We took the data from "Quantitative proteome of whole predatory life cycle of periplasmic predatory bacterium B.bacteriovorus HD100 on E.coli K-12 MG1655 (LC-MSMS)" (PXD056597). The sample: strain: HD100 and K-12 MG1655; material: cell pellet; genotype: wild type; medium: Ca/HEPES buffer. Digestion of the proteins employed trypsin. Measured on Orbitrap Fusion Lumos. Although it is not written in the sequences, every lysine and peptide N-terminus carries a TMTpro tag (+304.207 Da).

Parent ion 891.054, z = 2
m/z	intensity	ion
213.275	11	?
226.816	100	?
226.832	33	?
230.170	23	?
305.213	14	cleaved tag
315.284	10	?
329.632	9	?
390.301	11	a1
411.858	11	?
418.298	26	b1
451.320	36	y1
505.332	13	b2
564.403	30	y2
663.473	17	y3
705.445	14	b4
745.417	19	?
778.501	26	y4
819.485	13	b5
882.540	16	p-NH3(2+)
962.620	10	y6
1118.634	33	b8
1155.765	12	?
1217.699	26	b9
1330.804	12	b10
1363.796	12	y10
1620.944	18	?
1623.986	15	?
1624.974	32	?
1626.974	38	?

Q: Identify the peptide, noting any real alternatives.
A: {"ISLSNAIDVLK": 0.99}

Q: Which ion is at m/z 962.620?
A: Identity of m/z 962.620: y6 - the last 6 residues (AIDVLK), charge 1+.

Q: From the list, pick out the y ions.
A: y1, y2, y3, y4, y6 and y10.